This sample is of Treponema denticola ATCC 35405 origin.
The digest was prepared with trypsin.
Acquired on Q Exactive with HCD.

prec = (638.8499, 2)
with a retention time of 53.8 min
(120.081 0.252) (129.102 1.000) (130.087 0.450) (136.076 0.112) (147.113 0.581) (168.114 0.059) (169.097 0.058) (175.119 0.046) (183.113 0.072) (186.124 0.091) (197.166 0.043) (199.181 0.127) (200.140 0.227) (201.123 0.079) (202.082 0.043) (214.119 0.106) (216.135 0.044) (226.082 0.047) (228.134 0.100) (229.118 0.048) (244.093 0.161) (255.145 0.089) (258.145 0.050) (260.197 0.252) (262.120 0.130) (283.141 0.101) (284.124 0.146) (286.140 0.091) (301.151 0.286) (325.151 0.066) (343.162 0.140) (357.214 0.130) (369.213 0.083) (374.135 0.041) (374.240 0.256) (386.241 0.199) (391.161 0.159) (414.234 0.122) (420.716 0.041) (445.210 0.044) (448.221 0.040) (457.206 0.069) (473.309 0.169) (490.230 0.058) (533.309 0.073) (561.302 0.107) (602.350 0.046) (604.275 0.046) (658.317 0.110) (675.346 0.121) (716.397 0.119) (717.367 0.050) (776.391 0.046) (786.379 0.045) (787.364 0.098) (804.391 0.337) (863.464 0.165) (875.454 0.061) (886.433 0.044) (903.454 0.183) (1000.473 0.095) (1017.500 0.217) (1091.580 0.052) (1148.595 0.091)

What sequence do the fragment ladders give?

The precursor has m/z 638.8499 and charge 2+, which gives a neutral mass of 1275.685 Da.

Series: y; read from: C-terminus; start: water plus a proton (19.018):
y1 147.113: +128.095 = K
y2 260.197: +113.084 = L/I
y3 374.240: +114.043 = N
y4 473.309: +99.069 = V
y5 602.350: +129.041 = E
y6 716.397: +114.047 = N
y7 863.464: +147.067 = F
y9 1091.580: +228.116 = a gap that fits D + L/I, or E + V (order open)
y10 1148.595: +57.015 = G
The last y ion falls 128.10 short of MH+, which corresponds to K

b series, N-terminal end first, starting from the mass of a proton (1.007):
b2 186.124: +185.117 = a gap that fits G + K (order open)
b3 301.151: +115.027 = D
b4 414.234: +113.083 = L/I
b5 561.302: +147.068 = F
b6 675.346: +114.044 = N
b7 804.391: +129.045 = E
b8 903.454: +99.063 = V
b9 1017.500: +114.046 = N
What is left from the last b ion to MH+ less water: 241.18 = a gap that fits K + L/I (order open)

The peptide that matches is KGDIFNEVNIK, with a calculated mass of 1275.682 Da. Note that the steps do not separate L from I.

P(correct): 99%
Fragment assignments:
mz,ion
120.081,F immonium
129.102,y1-H2O
130.087,y1-NH3
147.113,y1
168.114,b2-H2O
169.097,b2-NH3
186.124,b2
200.140,internal NI-CO
201.123,internal DI-CO
214.119,internal VN
226.082,internal NE-H2O
228.134,internal NI
229.118,internal DI
244.093,internal NE
260.197,y2
262.120,internal FN
283.141,b3-H2O
284.124,b3-NH3
286.140,internal GDI
301.151,b3
325.151,internal NEV-H2O
343.162,internal NEV
357.214,y3-NH3
374.240,y3
386.241,a4
391.161,internal FNE
414.234,b4
457.206,internal NEVN
473.309,y4
490.230,internal DIFN
533.309,a5
561.302,b5
602.350,y5
658.317,b6-NH3
675.346,b6
716.397,y6
776.391,a7
786.379,b7-H2O
787.364,b7-NH3
804.391,b7
863.464,y7
886.433,b8-NH3
903.454,b8
1000.473,b9-NH3
1017.500,b9
1091.580,y9
1148.595,y10